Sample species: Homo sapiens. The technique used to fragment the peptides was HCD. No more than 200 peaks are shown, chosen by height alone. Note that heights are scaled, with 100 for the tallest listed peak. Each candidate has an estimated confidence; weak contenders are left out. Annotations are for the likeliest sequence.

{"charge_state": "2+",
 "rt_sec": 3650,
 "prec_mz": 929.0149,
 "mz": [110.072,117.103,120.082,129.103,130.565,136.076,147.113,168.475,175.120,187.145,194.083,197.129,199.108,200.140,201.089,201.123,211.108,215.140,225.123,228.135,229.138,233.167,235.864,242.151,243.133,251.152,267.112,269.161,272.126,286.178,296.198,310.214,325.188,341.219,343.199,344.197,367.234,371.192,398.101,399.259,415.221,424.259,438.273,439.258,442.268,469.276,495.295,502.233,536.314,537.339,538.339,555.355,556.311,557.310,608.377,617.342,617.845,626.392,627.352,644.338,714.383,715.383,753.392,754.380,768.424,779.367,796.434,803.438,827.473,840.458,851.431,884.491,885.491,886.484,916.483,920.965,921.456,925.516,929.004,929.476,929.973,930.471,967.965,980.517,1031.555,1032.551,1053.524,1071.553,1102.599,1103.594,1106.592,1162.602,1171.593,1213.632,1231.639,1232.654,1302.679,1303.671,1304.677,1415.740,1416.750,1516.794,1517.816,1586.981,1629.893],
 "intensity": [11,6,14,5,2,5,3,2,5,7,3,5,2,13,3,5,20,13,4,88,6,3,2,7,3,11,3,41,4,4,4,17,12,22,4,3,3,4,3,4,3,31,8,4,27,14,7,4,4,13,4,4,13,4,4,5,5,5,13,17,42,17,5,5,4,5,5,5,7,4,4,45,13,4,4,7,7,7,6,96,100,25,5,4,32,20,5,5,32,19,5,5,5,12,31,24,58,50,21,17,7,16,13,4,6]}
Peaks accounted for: y2 = 269.161, y4 = 469.276, y5 = 556.311, y6 = 627.352, y7 = 714.383, y8 = 827.473, y9 = 884.491, y10 = 1031.555, y11 = 1102.599, y12 = 1231.639, y13 = 1302.679, y14 = 1415.740, y15 = 1516.794, y16 = 1629.893, b2 = 228.135, b3 = 341.219, b4 = 442.268, b5 = 555.355, b6 = 626.392, y2-H2O = 251.152, b2-NH3 = 211.108, b4-H2O = 424.259, b5-H2O = 537.339, b6-H2O = 608.377, b12-NH3 = 1213.632, a2 = 200.140, int LT-CO = 187.145, int LT-H2O = 197.129, int AE = 201.089, int IS = 201.123, int LT = 215.140, int QL = 242.151, int AEA = 272.126, int TIA = 286.178, int QLT-H2O = 325.188, int QLT = 343.199, int LTIA = 399.259, int TIAE = 415.221, imm. H = 110.072, imm. F = 120.082, b2 isotope = 229.138, b5-H2O isotope = 538.339, y5 isotope = 557.310, y7 isotope = 715.383, y9 isotope = 885.491, y10 isotope = 1032.551, y11 isotope = 1103.594, y14 isotope = 1416.750
Potential peptides:
#1 VQLTIAEAFGISASSLHL: 99%
Modifications: none
Molecular formula: C84H137N21O26
Error: +5.9 ppm
Bonds covered: 14 of 17
From protein: 2-oxoglutarate and iron-dependent oxygenase domain-containing protein 3 (OGFOD3, Q6PK18)
Position in protein: 188-205
Species: Homo sapiens
Observed mass: 1856.015 Da
Stretches of unproven order: V1-Q2, S15-L16, H17-L18